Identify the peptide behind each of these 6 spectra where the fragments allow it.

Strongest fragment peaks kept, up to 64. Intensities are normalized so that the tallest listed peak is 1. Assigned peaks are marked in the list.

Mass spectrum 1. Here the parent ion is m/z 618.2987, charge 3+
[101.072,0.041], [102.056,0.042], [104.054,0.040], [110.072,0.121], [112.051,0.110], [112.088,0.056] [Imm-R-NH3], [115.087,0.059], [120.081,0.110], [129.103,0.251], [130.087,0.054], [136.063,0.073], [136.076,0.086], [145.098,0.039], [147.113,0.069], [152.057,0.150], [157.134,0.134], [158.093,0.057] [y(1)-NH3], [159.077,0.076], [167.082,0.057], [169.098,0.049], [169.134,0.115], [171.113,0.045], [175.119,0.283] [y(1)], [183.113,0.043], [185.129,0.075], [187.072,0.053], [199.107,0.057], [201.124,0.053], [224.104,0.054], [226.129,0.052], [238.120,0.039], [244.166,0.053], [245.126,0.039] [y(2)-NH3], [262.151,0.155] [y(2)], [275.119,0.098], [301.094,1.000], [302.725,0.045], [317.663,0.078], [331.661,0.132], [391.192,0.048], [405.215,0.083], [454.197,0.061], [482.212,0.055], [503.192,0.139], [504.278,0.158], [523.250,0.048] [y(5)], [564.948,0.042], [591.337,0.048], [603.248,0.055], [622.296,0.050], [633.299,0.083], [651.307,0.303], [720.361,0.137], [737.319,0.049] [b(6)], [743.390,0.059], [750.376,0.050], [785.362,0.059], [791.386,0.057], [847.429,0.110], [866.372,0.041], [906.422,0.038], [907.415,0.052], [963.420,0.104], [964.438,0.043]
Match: TNNIIT[Phospho]PAAAPVSSSSSR (0.50); or T[Phospho]NNIITPAAAPVSSSSSR (0.05)
Measured neutral mass: 1851.874 Da

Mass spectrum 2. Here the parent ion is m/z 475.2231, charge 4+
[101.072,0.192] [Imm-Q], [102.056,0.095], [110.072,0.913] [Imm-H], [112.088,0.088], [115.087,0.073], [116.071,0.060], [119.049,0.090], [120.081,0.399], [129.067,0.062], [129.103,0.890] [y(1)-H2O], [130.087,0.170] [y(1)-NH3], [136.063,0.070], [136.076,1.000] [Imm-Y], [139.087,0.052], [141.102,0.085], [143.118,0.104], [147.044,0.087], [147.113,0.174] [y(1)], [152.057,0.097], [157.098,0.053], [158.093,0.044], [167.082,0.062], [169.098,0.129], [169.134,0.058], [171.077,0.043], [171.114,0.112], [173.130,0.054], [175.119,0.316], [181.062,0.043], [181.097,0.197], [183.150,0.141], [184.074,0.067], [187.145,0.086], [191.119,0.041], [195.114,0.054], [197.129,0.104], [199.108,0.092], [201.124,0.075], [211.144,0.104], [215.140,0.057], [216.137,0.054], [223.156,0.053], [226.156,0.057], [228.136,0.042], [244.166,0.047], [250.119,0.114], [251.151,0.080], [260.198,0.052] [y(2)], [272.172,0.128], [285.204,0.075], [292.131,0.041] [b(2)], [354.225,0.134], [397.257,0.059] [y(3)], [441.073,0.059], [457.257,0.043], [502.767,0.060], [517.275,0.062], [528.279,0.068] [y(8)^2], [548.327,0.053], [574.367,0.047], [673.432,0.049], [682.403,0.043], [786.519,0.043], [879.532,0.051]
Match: YQS[Phospho]PSSIHQQQHHIK (0.70); or YQSPS[Phospho]SIHQQQHHIK (0.15); or YQSPSS[Phospho]IHQQQHHIK (0.05)
Source protein: ubiquitinyl hydrolase 1 (NCU00595, Q7SI56); Location: 200-214; Measured neutral mass: 1896.863 Da

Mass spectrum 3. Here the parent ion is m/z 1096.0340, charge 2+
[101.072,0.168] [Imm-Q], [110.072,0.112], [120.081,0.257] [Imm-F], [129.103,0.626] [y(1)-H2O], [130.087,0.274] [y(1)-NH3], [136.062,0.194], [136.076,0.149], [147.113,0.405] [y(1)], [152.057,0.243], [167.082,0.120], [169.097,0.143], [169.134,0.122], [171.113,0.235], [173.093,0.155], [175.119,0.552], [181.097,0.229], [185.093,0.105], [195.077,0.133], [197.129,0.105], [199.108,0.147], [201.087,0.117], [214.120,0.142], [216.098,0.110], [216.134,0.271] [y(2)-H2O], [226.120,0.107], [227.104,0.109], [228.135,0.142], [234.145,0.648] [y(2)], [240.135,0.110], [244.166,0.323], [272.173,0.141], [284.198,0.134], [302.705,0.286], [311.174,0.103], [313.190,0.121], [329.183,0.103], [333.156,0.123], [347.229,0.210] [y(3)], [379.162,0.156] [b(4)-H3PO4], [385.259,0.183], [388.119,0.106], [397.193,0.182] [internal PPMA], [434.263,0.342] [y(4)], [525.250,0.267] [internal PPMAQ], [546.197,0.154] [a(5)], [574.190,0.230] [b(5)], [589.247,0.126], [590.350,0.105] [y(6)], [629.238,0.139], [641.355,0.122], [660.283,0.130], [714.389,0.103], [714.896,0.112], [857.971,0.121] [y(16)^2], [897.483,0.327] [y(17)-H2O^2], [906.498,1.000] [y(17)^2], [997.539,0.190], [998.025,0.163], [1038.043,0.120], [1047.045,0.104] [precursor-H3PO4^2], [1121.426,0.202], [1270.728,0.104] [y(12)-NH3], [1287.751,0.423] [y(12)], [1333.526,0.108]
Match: [Gln->pyro-Glu]-QST[Phospho]PPMAQPTRPVFGVSLSK (0.60); or [Gln->pyro-Glu]-QS[Phospho]TPPMAQPTRPVFGVSLSK (0.30)
Source protein: Rho GTPase activator (NCU00553, Q7SF96); Location: 530-549; Measured neutral mass: 2190.053 Da

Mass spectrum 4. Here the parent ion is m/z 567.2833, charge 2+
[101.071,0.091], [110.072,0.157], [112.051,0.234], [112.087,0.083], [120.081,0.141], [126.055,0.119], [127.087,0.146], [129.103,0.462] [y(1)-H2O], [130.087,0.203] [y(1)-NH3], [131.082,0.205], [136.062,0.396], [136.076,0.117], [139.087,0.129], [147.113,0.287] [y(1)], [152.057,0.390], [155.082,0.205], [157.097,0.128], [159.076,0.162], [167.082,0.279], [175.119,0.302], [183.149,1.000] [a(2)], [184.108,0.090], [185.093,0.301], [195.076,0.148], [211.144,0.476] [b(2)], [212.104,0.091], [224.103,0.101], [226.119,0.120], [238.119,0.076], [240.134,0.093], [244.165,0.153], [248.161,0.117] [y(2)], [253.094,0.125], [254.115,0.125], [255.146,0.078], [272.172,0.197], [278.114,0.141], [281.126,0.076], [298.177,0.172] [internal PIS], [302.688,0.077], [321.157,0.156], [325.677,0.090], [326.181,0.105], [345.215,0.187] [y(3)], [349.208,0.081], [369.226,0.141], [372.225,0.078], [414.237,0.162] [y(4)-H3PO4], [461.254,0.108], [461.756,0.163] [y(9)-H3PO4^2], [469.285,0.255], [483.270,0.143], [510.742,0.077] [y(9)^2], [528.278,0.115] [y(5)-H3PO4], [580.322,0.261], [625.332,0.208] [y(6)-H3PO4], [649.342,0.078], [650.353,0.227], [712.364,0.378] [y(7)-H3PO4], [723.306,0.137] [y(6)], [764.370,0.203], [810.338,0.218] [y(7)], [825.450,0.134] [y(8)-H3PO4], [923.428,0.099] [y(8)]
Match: IPISPNS[Phospho]PTK (0.99)
PTMs: phosphorylation on S7; Monoisotopic mass: 1132.5529 Da; Source protein: BUD3 (bud3, Q7S8N5); Location: 1279-1288; Measured neutral mass: 1132.552 Da

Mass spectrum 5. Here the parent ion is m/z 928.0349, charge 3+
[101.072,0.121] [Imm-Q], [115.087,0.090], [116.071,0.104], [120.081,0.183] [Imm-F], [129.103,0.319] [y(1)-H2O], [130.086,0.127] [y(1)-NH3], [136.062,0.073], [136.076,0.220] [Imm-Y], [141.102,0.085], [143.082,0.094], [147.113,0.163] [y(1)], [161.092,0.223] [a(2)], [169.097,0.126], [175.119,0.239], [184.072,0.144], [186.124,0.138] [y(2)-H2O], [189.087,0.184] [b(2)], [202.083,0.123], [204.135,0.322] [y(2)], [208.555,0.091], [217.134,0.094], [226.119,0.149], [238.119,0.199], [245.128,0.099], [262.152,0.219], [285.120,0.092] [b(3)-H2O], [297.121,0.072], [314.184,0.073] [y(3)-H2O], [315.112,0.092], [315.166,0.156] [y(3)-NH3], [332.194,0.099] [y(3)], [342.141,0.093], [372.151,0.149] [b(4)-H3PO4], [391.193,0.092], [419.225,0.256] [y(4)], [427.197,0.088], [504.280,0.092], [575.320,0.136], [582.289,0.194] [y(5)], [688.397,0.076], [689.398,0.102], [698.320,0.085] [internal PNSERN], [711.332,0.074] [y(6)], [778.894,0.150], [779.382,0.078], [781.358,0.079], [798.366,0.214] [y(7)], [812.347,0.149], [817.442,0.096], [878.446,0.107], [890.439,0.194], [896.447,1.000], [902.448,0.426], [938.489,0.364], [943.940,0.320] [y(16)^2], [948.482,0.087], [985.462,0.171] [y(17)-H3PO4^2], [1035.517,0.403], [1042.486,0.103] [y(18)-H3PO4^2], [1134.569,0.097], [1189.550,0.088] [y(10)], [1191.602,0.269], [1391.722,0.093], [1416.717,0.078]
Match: TSNS[Phospho]MNT[Phospho]PNSERNPFFSEYSQGK (0.85); or TS[Phospho]NSMNT[Phospho]PNSERNPFFSEYSQGK (0.10)
PTMs: phosphorylation on S4 and phosphorylation on T7; Monoisotopic mass: 2781.0779 Da; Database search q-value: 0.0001; Source protein: Pal1-domain-containing protein (NCU00687, Q7SHW7); Location: 410-432; Measured neutral mass: 2781.083 Da

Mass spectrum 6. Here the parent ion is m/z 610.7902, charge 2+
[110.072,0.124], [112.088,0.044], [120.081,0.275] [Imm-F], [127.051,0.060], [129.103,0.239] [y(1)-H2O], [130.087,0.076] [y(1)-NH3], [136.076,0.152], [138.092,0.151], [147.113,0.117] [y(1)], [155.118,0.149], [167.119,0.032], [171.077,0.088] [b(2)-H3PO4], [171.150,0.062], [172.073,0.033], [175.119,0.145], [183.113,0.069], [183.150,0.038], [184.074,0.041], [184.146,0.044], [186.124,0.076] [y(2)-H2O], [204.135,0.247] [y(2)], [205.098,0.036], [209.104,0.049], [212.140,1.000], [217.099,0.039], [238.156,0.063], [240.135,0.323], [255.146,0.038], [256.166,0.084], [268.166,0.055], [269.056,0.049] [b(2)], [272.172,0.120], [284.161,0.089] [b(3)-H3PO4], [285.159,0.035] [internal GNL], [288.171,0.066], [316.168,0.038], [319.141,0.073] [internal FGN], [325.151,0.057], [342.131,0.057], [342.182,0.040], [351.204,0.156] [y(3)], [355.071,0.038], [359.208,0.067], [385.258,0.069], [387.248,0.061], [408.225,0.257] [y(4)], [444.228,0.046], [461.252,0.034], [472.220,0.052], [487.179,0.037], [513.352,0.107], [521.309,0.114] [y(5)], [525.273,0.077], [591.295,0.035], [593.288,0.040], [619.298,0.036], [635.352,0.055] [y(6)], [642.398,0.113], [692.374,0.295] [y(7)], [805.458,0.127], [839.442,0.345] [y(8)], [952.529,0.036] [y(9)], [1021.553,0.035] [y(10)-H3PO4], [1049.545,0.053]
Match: TS[Phospho]IFGNLGFGK (0.85); or T[Phospho]SIFGNLGFGK (0.15)
PTMs: phosphorylation on S2; Monoisotopic mass: 1219.5638 Da; Source protein: PH domain-containing protein (NCU00935, Q7SFB2); Location: 293-303; Measured neutral mass: 1219.566 Da

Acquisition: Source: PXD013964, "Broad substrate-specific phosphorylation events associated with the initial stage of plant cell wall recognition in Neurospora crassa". The sample was obtained from Neurospora crassa. The proteins had been digested by trypsin. Instrument for these spectra: Q Exactive.